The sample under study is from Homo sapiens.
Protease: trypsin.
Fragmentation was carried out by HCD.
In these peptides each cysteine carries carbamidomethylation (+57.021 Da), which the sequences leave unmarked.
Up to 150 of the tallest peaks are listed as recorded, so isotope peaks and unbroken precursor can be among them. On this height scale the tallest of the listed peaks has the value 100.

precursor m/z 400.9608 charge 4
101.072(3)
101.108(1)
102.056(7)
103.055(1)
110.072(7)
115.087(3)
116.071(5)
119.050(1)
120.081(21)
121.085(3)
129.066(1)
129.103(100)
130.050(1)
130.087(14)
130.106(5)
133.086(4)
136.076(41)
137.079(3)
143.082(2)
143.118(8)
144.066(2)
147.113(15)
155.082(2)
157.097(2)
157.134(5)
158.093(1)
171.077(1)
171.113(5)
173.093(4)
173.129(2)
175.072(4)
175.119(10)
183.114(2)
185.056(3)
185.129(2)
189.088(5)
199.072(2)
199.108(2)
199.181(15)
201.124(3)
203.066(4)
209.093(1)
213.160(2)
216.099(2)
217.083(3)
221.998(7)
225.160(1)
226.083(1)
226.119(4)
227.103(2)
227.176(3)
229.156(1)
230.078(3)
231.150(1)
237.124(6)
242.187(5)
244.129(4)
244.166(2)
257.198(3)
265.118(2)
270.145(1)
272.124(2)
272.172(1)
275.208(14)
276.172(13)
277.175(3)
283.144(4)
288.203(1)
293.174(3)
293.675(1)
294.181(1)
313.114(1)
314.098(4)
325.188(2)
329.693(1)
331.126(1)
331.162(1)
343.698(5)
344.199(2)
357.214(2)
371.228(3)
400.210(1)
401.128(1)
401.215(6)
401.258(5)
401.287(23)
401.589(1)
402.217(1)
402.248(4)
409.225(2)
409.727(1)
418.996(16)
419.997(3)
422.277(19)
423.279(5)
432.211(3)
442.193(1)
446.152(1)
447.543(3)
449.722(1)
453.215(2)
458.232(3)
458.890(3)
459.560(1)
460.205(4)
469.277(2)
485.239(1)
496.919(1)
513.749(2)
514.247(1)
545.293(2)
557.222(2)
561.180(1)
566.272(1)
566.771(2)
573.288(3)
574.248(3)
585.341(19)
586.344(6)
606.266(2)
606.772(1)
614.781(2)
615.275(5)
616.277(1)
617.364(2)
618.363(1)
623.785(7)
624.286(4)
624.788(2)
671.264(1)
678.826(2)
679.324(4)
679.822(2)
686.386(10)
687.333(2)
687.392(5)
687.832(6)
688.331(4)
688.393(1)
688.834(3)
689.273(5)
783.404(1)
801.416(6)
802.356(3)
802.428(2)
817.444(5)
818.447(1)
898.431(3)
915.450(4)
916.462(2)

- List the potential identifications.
  LLKDSENDTYFKK [confident]

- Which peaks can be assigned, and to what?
  129.103 y1-H2O
136.076 imm. Y
120.081 imm. F
422.277 y3
585.341 y4
147.113 y1
199.181 a2
130.087 y1-NH3
275.208 y2
686.386 y5
623.785 y10 2+
102.056 imm. E
586.344 y4 isotope
801.416 y6
687.832 y11 2+
130.106 y1-H2O isotope
687.392 y5 isotope
423.279 y3 isotope
343.698 y5 2+
615.275 y10-NH3 2+
688.331 y11 2+ isotope
624.286 y10 2+ isotope
915.450 b8
460.205 internal KDSE
679.324 y11-NH3 2+
137.079 imm. Y isotope
227.176 b2
458.890 y11 3+
257.198 y2-H2O
293.174 y4 2+
121.085 imm. F isotope
688.834 y11 2+ 2nd isotope
357.214 internal LKD
624.788 y10 2+ 2nd isotope
344.199 y5 2+ isotope
678.826 y11-H2O 2+
614.781 y10-H2O 2+
679.822 y11-NH3 2+ isotope
513.749 y8-H2O 2+
101.108 imm. K
331.162 internal KDS
566.272 y9 2+
313.114 internal SEN-H2O
514.247 y8-H2O 2+ isotope
449.722 y7-NH3 2+
331.126 internal SEN
688.393 y5 2nd isotope
446.152 internal DSEN
293.675 y4 2+ isotope

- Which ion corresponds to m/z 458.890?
  The peak at m/z 458.890 is y11 3+: the last 11 residues (KDSENDTYFKK), charge 3+.

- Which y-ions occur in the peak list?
  y1, y2, y3, y4, y5, y6, y9, y10 and y11.

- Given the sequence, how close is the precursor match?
  The error is -0.2 ppm relative to the theoretical m/z of 400.9609.